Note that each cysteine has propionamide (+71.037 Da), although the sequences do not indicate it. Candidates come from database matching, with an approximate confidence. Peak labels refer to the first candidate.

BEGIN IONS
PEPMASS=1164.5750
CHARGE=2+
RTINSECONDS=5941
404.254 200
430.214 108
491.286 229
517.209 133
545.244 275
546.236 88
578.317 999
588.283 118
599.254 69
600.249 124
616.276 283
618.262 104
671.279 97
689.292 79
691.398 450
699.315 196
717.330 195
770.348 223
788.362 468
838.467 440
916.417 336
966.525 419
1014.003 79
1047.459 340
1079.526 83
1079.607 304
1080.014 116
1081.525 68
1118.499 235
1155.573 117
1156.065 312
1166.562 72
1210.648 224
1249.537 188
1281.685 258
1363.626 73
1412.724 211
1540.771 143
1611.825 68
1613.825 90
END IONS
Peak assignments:
404.254  y4
430.214  b4
491.286  y5
545.244  b5
578.317  y6
588.283  a6
599.254  b6-NH3
616.276  b6
691.398  y7
699.315  b7-H2O
717.330  b7
770.348  b8-H2O
788.362  b8
838.467  y8
916.417  b9
966.525  y9
1014.003  y19(2+)
1047.459  b10
1079.526  y20(2+)
1079.607  y10
1118.499  b11
1155.573  parent-H2O(2+)
1156.065  parent-NH3(2+)
1210.648  y11
1249.537  b12
1281.685  y12
1412.724  y13
1540.771  y14
1611.825  y15
Sequence: VAMQDATAQMAMLQFISSGLSK
Estimated confidence: 99%
Calculated monoisotopic mass: 2327.1324 Da; Precursor mass error: +1.3 ppm; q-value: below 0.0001; Neutral mass: 2327.135 Da

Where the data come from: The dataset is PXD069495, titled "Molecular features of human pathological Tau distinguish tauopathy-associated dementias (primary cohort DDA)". The sample derives from Homo sapiens. Sample conditions: material: cerebral cortex; clinical group: Alzheimer disease; extract: sarkosyl-insoluble fraction. Protein digestion was performed with trypsin. Spectra from timsTOF Pro.